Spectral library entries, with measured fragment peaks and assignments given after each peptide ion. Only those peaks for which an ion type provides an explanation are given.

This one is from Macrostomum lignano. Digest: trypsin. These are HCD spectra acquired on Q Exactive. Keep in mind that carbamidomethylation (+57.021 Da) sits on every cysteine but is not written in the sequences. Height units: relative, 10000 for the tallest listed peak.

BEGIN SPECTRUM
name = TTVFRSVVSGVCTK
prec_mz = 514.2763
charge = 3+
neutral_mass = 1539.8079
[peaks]
120.081 [941] <F immonium>
129.102 [3284] <y1-H2O+>
130.086 [10000] <y1-NH3+>
133.043 [2300] <C(cam) immonium>
147.113 [2136] <y1+>
157.097 [3723] <internal-GV>
175.108 [6797] <a2+>
185.092 [2605] <b2-H2O+>
203.103 [4009] <b2+>
230.150 [955] <y2-H2O+>
248.160 [2971] <y2+>
262.085 [587] <internal-CT>
284.160 [967] <b3-H2O+>
408.191 [4214] <y3+>
507.259 [598] <y4+>
564.281 [1567] <y5+>
620.329 [3721] <y11++>
651.313 [4382] <y6+>
669.863 [6401] <y12++>
692.371 [840] <b6+>
720.387 [2000] <y13++>
750.383 [1282] <y7+>
763.445 [748] <a7+>
791.440 [1326] <b7+>
END SPECTRUM
Assignment confidence: 0.99

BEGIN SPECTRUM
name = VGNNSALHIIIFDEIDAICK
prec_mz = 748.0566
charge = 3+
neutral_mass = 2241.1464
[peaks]
110.072 [4211] <H immonium>
120.081 [10000] <F immonium>
129.103 [2135] <a2+>
147.113 [2627] <y1+>
157.097 [3354] <b2+>
199.181 [2561] <internal-II-CO>
227.176 [1167] <internal-II>
245.077 [881] <internal-DE>
251.150 [968] <internal-LH>
263.103 [2031] <internal-FD>
300.156 [859] <internal-IDA>
307.143 [9346] <y2+>
392.145 [1046] <internal-FDE>
397.201 [1044] <b8++>
420.229 [2625] <y3+>
453.745 [884] <b9++>
491.265 [3301] <y4+>
606.292 [3125] <y5+>
719.377 [1138] <y6+>
793.391 [3799] <b8+>
848.420 [2325] <y7+>
906.476 [2384] <b9+>
963.445 [4053] <y8+>
1019.559 [3252] <b10+>
1110.515 [3811] <y9+>
1132.645 [817] <b11+>
1223.596 [2277] <y10+>
1336.681 [1216] <y11+>
END SPECTRUM
Assignment confidence: 0.99

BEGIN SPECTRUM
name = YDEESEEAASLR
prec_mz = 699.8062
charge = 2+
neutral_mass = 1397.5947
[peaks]
102.055 [1110] <E immonium>
136.076 [10000] <Y immonium>
175.119 [2422] <y1+>
217.082 [1322] <internal-ES>
241.082 [945] <internal-EE-H2O>
245.077 [2502] <internal-DE>
251.103 [3423] <a2+>
259.093 [1193] <internal-EE>
279.098 [5894] <b2+>
374.120 [953] <internal-DEE>
375.235 [1729] <y3+>
408.140 [1743] <b3+>
446.273 [2075] <y4+>
517.310 [3496] <y5+>
646.353 [3608] <y6+>
775.396 [2590] <y7+>
862.428 [6724] <y8+>
991.471 [2910] <y9+>
1120.513 [2759] <y10+>
1235.541 [1997] <y11+>
END SPECTRUM
Assignment confidence: 0.99